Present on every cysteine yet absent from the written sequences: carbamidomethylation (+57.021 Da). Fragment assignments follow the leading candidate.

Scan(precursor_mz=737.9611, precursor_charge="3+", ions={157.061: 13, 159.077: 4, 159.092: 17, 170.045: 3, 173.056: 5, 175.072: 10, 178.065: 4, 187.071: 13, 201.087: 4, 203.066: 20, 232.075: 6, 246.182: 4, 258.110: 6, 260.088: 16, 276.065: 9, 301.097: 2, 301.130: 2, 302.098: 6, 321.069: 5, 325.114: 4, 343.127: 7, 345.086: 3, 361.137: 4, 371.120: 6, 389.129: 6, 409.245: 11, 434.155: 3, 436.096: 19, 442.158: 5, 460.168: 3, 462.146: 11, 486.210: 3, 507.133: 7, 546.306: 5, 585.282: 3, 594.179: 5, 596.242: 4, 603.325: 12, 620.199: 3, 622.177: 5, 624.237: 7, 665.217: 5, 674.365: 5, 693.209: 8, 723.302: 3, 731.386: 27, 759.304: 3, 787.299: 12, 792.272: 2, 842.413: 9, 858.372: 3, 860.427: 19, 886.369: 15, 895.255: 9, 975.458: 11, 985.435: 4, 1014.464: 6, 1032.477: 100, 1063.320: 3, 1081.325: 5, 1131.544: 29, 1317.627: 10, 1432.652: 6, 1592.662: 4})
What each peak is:
1032.477 → y10
1131.544 → y11
731.386 → y7
203.066 → b2
860.427 → y8
436.096 → internal-CCD
159.092 → imm. W
260.088 → b3
187.071 → internal-GE
603.325 → y5
462.146 → internal-CDW
975.458 → y9
409.245 → y3
1317.627 → y12
175.072 → a2
842.413 → y8-H2O
895.255 → b8
276.065 → internal-CD
507.133 → internal-ACCD
258.110 → internal-GEA
1014.464 → y10-H2O
302.098 → internal-DGE
371.120 → b4-H2O
232.075 → internal-AC
1432.652 → y13
389.129 → b4
674.365 → y6
321.069 → internal-CC
622.177 → internal-CCDW
546.306 → y4
442.158 → b5-H2O
173.056 → internal-DG
246.182 → y2
159.077 → internal-GE-CO
361.137 → a4
201.087 → internal-EA
460.168 → b5
1063.320 → b9-H2O
620.199 → b6
301.130 → internal-HY
Top candidate: SDGEACCDWVGDEGAGHYVK
Confidence: 0.99
Elemental formula: C91H130N26O35S2; Calculated monoisotopic mass: 2210.8633 Da; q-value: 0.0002; Precursor neutral mass: 2210.861 Da; Residues whose order the peaks leave open: S1-D2, V19-K20

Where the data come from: Sample species: Verticillium dahliae JR2. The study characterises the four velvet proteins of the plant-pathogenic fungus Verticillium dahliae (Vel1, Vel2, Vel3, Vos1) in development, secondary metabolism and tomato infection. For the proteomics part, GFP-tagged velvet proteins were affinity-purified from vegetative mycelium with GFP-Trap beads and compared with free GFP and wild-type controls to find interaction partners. Sample details: strain: JR2; material: mycelium; medium: potato dextrose medium; time: 72 h growth; extract: GFP-Trap affinity pull-down. Proteins were proteolysed with trypsin. Source instrument: Q Exactive HF. Charge deconvolution was applied to those fragments whose charge was readable.